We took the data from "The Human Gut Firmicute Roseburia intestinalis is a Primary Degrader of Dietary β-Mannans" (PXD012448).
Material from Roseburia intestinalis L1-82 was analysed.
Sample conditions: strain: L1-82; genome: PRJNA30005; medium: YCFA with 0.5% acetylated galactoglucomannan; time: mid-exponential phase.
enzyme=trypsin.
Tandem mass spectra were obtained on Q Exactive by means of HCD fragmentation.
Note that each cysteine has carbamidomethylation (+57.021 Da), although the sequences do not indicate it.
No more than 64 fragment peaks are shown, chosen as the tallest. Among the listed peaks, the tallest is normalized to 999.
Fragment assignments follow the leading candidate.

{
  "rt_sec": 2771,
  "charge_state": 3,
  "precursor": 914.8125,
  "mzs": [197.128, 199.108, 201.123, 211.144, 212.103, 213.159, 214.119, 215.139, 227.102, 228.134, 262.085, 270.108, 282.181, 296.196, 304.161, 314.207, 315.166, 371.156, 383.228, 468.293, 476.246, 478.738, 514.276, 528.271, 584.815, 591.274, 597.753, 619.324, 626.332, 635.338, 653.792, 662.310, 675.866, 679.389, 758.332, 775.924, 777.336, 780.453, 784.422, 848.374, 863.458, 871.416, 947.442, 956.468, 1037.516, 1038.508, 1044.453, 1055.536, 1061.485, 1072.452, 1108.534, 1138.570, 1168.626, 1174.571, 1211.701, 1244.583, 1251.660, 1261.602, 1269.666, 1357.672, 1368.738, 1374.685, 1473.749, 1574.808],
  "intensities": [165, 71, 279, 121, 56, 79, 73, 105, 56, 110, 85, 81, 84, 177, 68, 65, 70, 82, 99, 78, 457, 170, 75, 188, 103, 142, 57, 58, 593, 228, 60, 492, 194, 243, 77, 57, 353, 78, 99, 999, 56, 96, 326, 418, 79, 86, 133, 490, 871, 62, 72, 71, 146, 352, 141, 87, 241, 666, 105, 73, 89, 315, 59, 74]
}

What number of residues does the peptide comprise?
Number of residues: 26.

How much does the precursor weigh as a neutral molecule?
Neutral mass: 2741.416 Da; formula: (m/z − 1.00728) × 3.

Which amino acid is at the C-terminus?
Arginine, written R.

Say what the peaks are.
{"y2 +ER": 304.161, "y4 +TA": 476.246, "y5 +D": 591.274, "y6 +A": 662.310, "y7 +D": 777.336, "y8 +A": 848.374, "y9 +V": 947.442, "y10 +N": 1061.485, "y11 +I": 1174.571, "y12 +S": 1261.602, "y13 +L": 1374.685, "y14 +V": 1473.749, "y15 +T": 1574.808, "y20^2+": 1037.516, "b7": 784.422, "b9 +GD": 956.468, "b9^2+": 478.738, "b10 +V": 1055.536, "b10^2+": 528.271, "b11 +I": 1168.626, "b11^2+": 584.815, "b12 +T": 1269.666, "b12^2+": 635.338, "b13 +V": 1368.738, "y10-NH3": 1044.453, "y12-NH3": 1244.583, "b10-NH3": 1038.508, "b12-H2O": 1251.660, "b12-H2O^2+": 626.332, "b13-H2O^2+": 675.866, "b15-H2O^2+": 775.924, "internal IT-H2O": 197.128, "internal TV": 201.123, "internal VI": 213.159, "internal NV": 214.119, "internal IT": 215.139, "internal IN": 228.134, "internal VIT-H2O": 296.196, "internal VIT": 314.207, "internal SIN": 315.166}

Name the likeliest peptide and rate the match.
1) IAIKNEDGDVITVLSINVADADTAER | 99%

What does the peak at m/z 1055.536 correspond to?
m/z 1055.536 is due to b10, that is, the first 10 residues (IAIKNEDGDV), charge 1+.

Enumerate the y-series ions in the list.
y2, y4, y5, y6, y7, y8, y9, y10, y11, y12, y13, y14, y15 and y20.